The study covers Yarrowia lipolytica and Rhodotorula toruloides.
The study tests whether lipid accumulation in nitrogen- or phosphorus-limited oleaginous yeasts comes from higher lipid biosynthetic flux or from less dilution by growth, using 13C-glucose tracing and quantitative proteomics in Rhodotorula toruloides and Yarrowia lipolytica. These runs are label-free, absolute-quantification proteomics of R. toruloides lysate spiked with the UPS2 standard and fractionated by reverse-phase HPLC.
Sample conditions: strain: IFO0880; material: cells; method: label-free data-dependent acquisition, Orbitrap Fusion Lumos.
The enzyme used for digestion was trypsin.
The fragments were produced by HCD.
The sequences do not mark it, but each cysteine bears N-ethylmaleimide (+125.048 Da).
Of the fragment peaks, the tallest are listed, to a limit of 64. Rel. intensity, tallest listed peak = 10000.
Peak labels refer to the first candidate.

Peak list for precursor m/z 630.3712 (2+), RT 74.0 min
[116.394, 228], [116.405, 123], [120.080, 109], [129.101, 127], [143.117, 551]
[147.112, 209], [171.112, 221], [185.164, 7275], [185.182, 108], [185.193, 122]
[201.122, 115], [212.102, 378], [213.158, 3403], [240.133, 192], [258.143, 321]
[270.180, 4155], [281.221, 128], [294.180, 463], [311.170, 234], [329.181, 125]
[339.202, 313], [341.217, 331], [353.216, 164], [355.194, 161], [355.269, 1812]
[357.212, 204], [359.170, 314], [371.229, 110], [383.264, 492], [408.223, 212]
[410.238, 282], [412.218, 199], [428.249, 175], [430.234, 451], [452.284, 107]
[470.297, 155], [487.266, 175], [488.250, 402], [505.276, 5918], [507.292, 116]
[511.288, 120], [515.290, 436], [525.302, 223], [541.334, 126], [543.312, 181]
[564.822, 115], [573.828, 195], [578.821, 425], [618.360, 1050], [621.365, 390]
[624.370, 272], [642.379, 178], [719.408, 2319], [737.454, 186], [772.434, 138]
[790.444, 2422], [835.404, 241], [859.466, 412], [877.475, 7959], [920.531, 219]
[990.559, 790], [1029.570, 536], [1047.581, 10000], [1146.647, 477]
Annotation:
- 147.11: y(1) +K
- 294.18: y(2) +F
- 408.22: y(3) +N
- 505.28: y(4) +P
- 618.36: y(5) +L
- 719.41: y(6) +T
- 790.44: y(7) +A
- 877.48: y(8) +S
- 990.56: y(9) +L
- 1047.58: y(10) +G
- 1146.65: y(11) +V
- 573.83: y(11)++
- 213.16: b(2) +LV
- 270.18: b(3) +G
- 383.26: b(4) +L
- 470.30: b(5) +S
- 541.33: b(6) +A
- 642.38: b(7) +T
- 129.10: y(1)-H2O
- 488.25: y(4)-NH3
- 772.43: y(7)-H2O
- 859.47: y(8)-H2O
- 430.23: y(8)-H2O++
- 487.27: y(9)-NH3++
- 1029.57: y(10)-H2O
- 515.29: y(10)-H2O++
- 564.82: y(11)-H2O++
- 452.28: b(5)-H2O
- 624.37: b(7)-H2O
- 737.45: b(8)-H2O
- 185.16: a(2)
- 355.27: a(4)
- 621.37: precursor-H2O++
- 143.12: internal GL-CO
- 171.11: internal GL
- 201.12: internal LS
- 212.10: internal PN
- 240.13: internal GLS-H2O
- 258.14: internal GLS
- 329.18: internal GLSA
- 357.21: internal VGLS
- 359.17: internal PNF
- 120.08: imm F
Possible identities:
1) LVGLSATLPNFK | more likely than not
2) IVGLSATLPNFK | less likely
Leucine and isoleucine cannot be told apart here.
Precursor neutral mass: 1258.728 Da